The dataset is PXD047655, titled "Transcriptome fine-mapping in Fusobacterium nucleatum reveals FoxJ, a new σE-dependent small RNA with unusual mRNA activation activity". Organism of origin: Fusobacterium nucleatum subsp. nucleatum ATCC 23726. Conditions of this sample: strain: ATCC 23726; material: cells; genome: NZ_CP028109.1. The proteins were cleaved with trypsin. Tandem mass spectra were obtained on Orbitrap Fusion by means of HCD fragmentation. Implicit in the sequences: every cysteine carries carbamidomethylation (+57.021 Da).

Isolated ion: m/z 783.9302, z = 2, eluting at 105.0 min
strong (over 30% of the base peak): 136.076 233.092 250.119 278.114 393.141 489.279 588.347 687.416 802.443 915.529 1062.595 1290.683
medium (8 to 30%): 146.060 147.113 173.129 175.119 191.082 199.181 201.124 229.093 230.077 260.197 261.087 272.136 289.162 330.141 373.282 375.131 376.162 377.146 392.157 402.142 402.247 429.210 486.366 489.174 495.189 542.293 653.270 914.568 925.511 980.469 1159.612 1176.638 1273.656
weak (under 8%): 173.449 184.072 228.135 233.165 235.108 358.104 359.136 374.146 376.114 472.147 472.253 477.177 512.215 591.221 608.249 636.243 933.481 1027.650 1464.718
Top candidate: YNDFISNQVLLLK [99%]
Mods: none
Molecular formula: C73H115N17O21
Theoretical neutral mass: 1565.8453 Da
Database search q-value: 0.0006
Protein: phosphoserine phosphatase (HMPREF0397_1567, D5RED2)
Location: 80-92
Protein's organism: Fusobacterium nucleatum
Neutral mass: 1565.846 Da
Order not shown by the fragments: Y1-N2, S6-V9
Peak annotations: y1+ 147.11, y2+ 260.20, y3+ 373.28, y4+ 486.37, y8+ 914.57, y9+ 1027.65, b2+ 278.11, b3+ 393.14, b2-NH3+ 261.09, b3-H2O+ 375.13, b3-NH3+ 376.11, a2+ 250.12, internal SNQ 330.14, internal NDF 377.15, internal SNQV 429.21, imm Y 136.08
Probable second peptide in the scan: NYNNFLDVVSLNR, charge 2, m/z 784.40; its peaks: y1+ 175.12, y2+ 289.16, b3+ 392.16, y3+ 402.25, y4+ 489.28, y5+ 588.35, b5+ 653.27, y6+ 687.42, y7+ 802.44, y8+ 915.53, y9+ 1062.60, y10+ 1176.64, y11+ 1290.68